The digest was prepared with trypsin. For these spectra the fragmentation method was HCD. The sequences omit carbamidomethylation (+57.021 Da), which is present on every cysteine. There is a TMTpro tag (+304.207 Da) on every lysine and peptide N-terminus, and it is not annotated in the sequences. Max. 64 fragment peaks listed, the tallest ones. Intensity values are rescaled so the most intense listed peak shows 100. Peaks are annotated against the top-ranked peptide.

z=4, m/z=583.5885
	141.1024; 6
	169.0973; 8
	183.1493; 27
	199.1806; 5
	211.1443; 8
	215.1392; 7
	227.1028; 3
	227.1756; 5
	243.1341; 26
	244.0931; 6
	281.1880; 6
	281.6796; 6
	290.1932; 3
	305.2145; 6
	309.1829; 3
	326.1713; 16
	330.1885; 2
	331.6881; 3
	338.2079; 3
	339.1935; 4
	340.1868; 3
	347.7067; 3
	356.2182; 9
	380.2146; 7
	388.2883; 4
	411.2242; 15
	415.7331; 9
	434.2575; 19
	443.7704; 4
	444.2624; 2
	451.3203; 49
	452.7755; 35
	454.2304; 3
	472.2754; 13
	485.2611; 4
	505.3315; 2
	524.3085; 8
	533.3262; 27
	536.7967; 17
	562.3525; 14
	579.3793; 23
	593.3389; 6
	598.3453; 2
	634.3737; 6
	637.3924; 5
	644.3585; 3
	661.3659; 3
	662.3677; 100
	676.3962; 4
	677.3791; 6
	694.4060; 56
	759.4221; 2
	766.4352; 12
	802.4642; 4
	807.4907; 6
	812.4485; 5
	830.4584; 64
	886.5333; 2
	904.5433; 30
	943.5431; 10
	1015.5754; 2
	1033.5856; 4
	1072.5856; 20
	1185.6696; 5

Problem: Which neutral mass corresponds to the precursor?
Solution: The neutral mass is 2330.325 Da, from (m/z − 1.00728) × 4.

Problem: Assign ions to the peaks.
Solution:
m/z 662.3677: b3
m/z 830.4584: b5
m/z 694.4060: y3
m/z 451.3203: y1
m/z 452.7755: y5++
m/z 904.5433: y5
m/z 183.1493: internal PI-CO
m/z 533.3262: b2
m/z 243.1341: internal LE
m/z 579.3793: y2
m/z 1072.5856: b7
m/z 434.2575: b1
m/z 326.1713: internal VEP
m/z 411.2242: internal EPAL
m/z 562.3525: y2-NH3
m/z 943.5431: b6
m/z 356.2182: internal LEL
m/z 169.0973: internal PA
m/z 524.3085: internal PALEL
m/z 211.1443: internal PI
m/z 215.1392: internal LE-CO
m/z 281.6796: y2-NH3++
m/z 244.0931: internal DQ
m/z 677.3791: y3-NH3
m/z 305.2145: cleaved tag
m/z 807.4907: y4
m/z 634.3737: a3
m/z 141.1024: internal PA-CO
m/z 1185.6696: b8
m/z 227.1756: internal LL
m/z 637.3924: internal PALELL
m/z 812.4485: b5-H2O
m/z 199.1806: internal LL-CO
m/z 802.4642: a5
m/z 485.2611: internal ELLE
m/z 676.3962: y3-H2O
m/z 1033.5856: y6
m/z 443.7704: y5-H2O++
m/z 339.1935: y3-NH3++
m/z 347.7067: y3++
m/z 290.1932: y2++
m/z 454.2304: internal PIDQ
m/z 644.3585: b3-H2O
m/z 338.2079: internal LEL-H2O
m/z 227.1028: internal EP
m/z 340.1868: internal LEP
m/z 1015.5754: y6-H2O
m/z 444.2624: y5-NH3++
m/z 505.3315: a2
m/z 759.4221: b4
m/z 886.5333: y5-H2O

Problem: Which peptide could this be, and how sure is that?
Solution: EVEPALELLEPIDQK, 99%

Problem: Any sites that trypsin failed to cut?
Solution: No, none.

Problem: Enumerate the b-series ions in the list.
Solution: b1, b2, b3, b4, b5, b6, b7 and b8.

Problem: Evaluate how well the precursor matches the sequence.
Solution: +0.8 ppm, based on a calculated m/z of 583.5880.